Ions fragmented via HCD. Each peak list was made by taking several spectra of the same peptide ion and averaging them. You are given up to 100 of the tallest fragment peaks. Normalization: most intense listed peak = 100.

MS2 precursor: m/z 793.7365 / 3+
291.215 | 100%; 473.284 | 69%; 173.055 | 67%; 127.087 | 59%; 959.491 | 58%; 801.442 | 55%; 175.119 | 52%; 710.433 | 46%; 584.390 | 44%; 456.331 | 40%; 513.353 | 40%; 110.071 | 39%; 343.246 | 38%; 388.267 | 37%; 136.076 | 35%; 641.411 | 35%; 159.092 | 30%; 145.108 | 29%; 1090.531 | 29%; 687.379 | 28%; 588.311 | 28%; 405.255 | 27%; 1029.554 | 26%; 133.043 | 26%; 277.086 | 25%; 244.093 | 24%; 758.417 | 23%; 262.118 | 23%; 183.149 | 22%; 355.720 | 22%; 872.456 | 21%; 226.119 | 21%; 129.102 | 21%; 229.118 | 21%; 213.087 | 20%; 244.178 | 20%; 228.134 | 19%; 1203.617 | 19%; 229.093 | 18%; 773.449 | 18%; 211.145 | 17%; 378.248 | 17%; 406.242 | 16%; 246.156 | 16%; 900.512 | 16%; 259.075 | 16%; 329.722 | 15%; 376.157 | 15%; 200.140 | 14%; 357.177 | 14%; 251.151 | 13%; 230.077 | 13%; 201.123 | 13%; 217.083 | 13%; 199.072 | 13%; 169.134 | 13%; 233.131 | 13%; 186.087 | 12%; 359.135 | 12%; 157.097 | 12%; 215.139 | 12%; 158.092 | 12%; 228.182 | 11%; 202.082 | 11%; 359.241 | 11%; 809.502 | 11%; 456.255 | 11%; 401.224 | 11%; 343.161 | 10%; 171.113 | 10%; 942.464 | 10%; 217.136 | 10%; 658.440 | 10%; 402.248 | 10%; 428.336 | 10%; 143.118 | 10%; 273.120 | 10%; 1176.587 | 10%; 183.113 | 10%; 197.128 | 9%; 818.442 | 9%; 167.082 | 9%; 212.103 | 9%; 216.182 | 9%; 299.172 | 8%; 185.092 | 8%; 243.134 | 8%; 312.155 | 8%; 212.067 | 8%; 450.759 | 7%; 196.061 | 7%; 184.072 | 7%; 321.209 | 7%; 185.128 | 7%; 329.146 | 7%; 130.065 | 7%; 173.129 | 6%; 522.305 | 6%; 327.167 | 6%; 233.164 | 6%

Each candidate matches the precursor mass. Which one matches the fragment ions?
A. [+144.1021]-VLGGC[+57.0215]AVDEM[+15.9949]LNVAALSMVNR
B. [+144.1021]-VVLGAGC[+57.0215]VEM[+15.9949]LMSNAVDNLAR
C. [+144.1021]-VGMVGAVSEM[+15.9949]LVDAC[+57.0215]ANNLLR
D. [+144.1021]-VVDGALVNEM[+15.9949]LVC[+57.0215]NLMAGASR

Final answer: B, [+144.1021]-VVLGAGC[+57.0215]VEM[+15.9949]LMSNAVDNLAR. Matched ions (b and y): 3 for A, 21 for B, 4 for C and 3 for D.

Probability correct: 99%
Assignments:
133.04 → imm. C(cam)
145.11 → intact tag
158.09 → y1-NH3
175.12 → y1
186.09 → GAG internal
216.18 → a1
244.18 → b1
246.16 → y2
273.12 → SNA internal
299.17 → NLA internal
329.15 → VDN internal
343.16 → DNL internal
343.25 → b2
359.24 → y3
376.16 → VEM[+15.9949] internal
428.34 → a3
456.26 → y4-NH3
456.33 → b3
473.28 → y4
513.35 → b4
584.39 → b5
588.31 → y5
641.41 → b6
687.38 → y6
758.42 → y7
773.45 → a7
801.44 → b7
872.46 → y8
900.51 → b8
942.46 → y9-NH3
959.49 → y9
1029.55 → b9
1090.53 → y10
1176.59 → b10
1203.62 → y11